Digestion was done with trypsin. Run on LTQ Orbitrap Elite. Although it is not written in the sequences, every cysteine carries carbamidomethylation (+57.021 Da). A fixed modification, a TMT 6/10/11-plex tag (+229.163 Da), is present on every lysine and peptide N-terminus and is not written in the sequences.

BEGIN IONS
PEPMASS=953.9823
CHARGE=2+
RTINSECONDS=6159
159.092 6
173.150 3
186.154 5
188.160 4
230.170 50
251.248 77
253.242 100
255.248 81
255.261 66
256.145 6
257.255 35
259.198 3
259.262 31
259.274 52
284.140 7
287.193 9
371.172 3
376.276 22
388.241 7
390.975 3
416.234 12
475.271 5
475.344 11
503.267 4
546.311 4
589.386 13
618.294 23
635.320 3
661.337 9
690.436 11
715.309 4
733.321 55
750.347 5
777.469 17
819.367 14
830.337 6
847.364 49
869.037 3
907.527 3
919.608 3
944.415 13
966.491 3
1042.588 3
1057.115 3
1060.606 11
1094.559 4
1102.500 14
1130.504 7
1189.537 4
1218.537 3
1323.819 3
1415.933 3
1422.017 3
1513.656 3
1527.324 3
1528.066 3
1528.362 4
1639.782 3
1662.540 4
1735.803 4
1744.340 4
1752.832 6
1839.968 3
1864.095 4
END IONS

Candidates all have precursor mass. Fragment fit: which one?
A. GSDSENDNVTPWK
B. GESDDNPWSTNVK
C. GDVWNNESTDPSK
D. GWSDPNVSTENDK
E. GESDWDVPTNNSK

Choice B, GESDDNPWSTNVK. Looking at matched b and y ions, we get 3 for A, 14 for B, 2 for C, 2 for D and 5 for E.

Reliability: high
Peak assignments:
159.09	W immonium
230.17	intact tag
259.20	a1
287.19	b1
371.17	internal-PWS
376.28	y1
388.24	a2
416.23	b2
475.27	a3
475.34	y2
503.27	b3
589.39	y3
618.29	b4
690.44	y4
715.31	b5-18
733.32	b5
777.47	y5
819.37	a6
830.34	b6-17
847.36	b6
944.42	b7
1042.59	y7-18
1060.61	y7
1102.50	a8
1130.50	b8